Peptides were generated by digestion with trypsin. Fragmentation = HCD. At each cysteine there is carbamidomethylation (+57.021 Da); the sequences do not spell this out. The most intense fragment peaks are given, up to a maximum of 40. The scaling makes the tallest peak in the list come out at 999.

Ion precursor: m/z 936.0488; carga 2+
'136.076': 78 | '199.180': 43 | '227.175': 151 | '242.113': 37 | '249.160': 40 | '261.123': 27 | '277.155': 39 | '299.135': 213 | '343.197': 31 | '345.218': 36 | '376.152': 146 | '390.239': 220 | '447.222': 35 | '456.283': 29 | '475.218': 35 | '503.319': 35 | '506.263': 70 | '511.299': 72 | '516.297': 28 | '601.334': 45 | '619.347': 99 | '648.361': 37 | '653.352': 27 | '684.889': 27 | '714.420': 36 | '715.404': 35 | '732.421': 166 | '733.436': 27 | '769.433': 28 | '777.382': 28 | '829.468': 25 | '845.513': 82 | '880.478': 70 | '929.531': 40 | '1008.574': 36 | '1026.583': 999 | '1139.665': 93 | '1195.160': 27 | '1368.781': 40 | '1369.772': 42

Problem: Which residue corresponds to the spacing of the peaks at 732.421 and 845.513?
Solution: Subtraction gives 113.092, which matches the residue mass of leucine or isoleucine (L/I) (113.084).

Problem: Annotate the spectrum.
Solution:
511.299 → y4
648.361 → y5 +H
929.531 → y8 +PAL
1026.583 → y9 +P
1139.665 → y10 +L
1368.781 → y12 +TQ
684.889 → y12++
227.175 → b2 +II
390.239 → b3 +Y
503.319 → b4 +I
732.421 → b6 +TQ
845.513 → b7 +L
714.420 → b6-H2O
715.404 → b6-NH3
199.180 → a2
249.160 → IY-CO internal
277.155 → IY internal
343.197 → ITQ internal
456.283 → ITQL internal
506.263 → YITQ internal
653.352 → PPALHH internal
136.076 → Y immonium
1369.772 → y12 M+1

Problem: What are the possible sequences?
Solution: {"IIYITQLPPALHHNLK": "99%"}

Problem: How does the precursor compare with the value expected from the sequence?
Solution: Taking 936.0487 as the calculated m/z, the error equals +0.1 ppm.